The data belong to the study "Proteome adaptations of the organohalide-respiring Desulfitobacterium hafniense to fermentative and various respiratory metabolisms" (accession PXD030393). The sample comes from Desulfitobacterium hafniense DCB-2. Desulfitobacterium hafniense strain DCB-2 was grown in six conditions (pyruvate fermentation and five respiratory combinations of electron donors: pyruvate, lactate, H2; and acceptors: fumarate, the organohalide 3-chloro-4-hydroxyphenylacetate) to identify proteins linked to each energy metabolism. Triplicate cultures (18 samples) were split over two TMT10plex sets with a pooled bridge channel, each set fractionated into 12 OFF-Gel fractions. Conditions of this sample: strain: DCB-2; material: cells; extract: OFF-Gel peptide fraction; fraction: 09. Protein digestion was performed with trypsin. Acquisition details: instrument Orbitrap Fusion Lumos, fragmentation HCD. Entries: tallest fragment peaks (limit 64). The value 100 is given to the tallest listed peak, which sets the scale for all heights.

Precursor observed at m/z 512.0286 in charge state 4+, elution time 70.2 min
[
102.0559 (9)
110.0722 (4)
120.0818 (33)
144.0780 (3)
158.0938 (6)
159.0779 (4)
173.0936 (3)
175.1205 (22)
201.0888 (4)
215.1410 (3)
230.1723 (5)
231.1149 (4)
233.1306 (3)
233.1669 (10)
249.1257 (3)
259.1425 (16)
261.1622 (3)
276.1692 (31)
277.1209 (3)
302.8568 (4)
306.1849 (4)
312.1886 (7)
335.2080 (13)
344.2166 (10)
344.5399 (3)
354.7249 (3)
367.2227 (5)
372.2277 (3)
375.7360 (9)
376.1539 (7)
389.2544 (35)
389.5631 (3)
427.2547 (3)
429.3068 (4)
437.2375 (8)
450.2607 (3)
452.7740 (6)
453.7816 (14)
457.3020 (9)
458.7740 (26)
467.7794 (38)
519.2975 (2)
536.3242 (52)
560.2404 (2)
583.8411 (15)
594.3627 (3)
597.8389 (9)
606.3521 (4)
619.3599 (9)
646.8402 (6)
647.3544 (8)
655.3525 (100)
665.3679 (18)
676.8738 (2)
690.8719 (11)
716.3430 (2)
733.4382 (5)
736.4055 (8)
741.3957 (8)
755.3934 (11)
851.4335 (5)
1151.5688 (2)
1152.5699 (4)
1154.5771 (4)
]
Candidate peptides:
#1 (+229.16)-NIHRPSPYDAEFITR, probability 99%
Modifications: a TMT 6/10/11-plex tag on the N-terminus | Formula: C89[13C]4H142N25[15N]O26 | Monoisotopic mass: 2044.0693 Da | Mass error: +7.8 ppm | Intensity explained: 83% | Bonds covered: 13 of 14 | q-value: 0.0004 | From protein: DEAD/DEAH box helicase domain protein (Dhaf_0631, B8FV51) | Position in protein: 272-286 | Observed mass: 2044.085 Da | Stretches of unproven order: P5-S6
Identified fragments: 655.3525 b9++, 536.3242 y4, 467.7794 b6++, 389.2544 y3, 120.0818 immonium F, 276.1692 y2, 458.7740 b6-H2O++, 175.1205 y1, 665.3679 y5, 259.1425 y2-NH3, 690.8719 b10++, 755.3934 b11++, 233.1669 int. FI-CO, 344.2166 b1, 375.7360 b4++, 597.8389 b8++, 102.0559 immonium E, 457.3020 b2, 647.3544 y5-H2O, 736.4055 y6, 437.2375 b9+++, 376.1539 int. PYD, 312.1886 b6+++, 646.8402 b9-NH3++, 158.0938 y1-NH3, 230.1723 tag ion, 851.4335 y7, 733.4382 b4-NH3, 367.2227 b4-NH3++, 429.3068 a2, 201.0888 int. AE, 110.0722 immonium H, 173.0936 int. AE-CO, 594.3627 b3, 249.1257 int. EF-CO, 344.5399 b7+++, 372.2277 y3-NH3, 261.1622 int. FI, 277.1209 int. EF, 215.1410 int. IT, 560.2404 int. PSPYD, 519.2975 y4-NH3